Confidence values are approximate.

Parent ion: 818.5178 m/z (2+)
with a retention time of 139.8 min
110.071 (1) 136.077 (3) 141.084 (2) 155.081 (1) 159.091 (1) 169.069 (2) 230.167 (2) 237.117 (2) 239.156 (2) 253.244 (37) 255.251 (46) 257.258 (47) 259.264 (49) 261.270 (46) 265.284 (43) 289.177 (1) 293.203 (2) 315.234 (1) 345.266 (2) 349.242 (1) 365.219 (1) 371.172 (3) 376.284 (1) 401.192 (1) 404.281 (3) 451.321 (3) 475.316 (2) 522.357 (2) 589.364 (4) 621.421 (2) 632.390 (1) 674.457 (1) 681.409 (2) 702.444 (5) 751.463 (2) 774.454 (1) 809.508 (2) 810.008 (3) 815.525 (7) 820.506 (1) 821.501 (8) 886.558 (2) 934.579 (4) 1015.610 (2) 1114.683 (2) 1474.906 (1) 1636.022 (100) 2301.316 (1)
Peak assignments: 376.284 (a1) | 404.281 (b1) | 451.321 (y1) | 475.316 (b2) | 522.357 (y2) | 589.364 (b3) | 621.421 (y3) | 702.444 (b4) | 809.508 (precursor-H2O++) | 810.008 (precursor-NH3++) | 815.525 (b5) | 821.501 (y5) | 886.558 (b6) | 934.579 (y6) | 1015.610 (b7) | 1114.683 (b8) | 1636.022 (precursor)
Peptide call: [+304.2071]-VANIIAEVAK[+304.2071] (prob. 0.90)
Modified residues: a TMTpro tag on the N-terminus and a TMTpro tag on K10 | Elemental formula: C62[13C]14H132N14[15N]4O20 | Monoisotopic mass: 1635.0216 Da | Matched intensity: 33% | Bond coverage: 9 of 9 | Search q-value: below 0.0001 | Protein's organism: Cricetulus griseus | Neutral mass: 1635.021 Da | Order taken from the database: none

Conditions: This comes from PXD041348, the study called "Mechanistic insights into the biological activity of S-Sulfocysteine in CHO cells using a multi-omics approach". Taxon: Cricetulus griseus. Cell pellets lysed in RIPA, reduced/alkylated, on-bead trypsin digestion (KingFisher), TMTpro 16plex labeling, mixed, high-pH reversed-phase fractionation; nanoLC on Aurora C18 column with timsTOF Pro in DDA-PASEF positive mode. Conditions of this sample: run type: fraction series; strain: CHO-K1 GS; material: cells; extract: tryptic peptides, high pH reversed-phase fraction; fraction: fraction 3. Enzyme used for proteolysis: trypsin. The peptides were measured on timsTOF Pro.